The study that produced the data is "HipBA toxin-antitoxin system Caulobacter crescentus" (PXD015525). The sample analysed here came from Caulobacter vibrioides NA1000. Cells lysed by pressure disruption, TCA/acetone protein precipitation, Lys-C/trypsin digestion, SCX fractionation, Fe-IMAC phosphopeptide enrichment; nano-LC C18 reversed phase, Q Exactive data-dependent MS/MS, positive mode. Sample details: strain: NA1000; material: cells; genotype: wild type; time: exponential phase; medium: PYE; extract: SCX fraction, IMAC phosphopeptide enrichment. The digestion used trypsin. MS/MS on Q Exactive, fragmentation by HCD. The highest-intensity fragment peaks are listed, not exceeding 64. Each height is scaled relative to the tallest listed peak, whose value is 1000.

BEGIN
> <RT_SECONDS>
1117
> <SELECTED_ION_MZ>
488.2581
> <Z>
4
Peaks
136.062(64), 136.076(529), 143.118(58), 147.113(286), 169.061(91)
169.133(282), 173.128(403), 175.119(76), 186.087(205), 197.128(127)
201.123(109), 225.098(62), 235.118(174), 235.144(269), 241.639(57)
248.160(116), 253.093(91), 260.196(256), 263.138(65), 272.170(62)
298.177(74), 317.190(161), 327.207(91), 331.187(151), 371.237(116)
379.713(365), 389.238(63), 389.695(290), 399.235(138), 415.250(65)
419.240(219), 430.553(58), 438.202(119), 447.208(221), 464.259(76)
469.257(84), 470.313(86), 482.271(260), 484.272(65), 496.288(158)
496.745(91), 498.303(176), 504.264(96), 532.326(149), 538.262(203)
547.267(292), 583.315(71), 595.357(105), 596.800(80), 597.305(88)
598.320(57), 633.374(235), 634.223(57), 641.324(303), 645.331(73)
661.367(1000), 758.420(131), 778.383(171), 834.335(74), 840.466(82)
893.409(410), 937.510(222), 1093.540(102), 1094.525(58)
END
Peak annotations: 147.113 = y1 +K, 260.196 = y2 +L, 389.238 = y3 +E, 504.264 = y4 +D, 641.324 = y5 +H, 778.383 = y6 +H, 389.695 = y6++, 893.409 = y7 +D, 447.208 = y7++, 496.745 = y8++ +V, 547.267 = y9++ +T, 596.800 = y10++ +V, 645.331 = y11++ +P, 430.553 = y11+++, 263.138 = b2 +YV, 419.240 = b3 +R, 532.326 = b4 +L, 661.367 = b5 +E, 331.187 = b5++, 758.420 = b6 +P, 379.713 = b6++, 438.202 = y7-H2O++, 538.262 = y9-H2O++, 840.466 = b7-NH3, 235.144 = a2, 633.374 = a5, 169.133 = int(PV-CO), 173.128 = int(VT-CO), 197.128 = int(PV), 201.123 = int(VT), 225.098 = int(DH-CO), 253.093 = int(DH), 298.177 = int(PVT), 399.235 = int(RLE), 496.288 = int(RLEP), 498.303 = int(VRLE), 136.076 = imm(Y), 597.305 = y10++ iso1
Sequence: YVRLEPVTVDHHDELK
Chance of being right: 99%
Elemental formula: C87H136N24O27; Error: +1.3 ppm; Explained intensity: 75%; Source protein: Ribosomal-protein-alanine acetyltransferase (CCNA_00727, A0A0H3C652); Species: Caulobacter vibrioides; Measured neutral mass: 1949.003 Da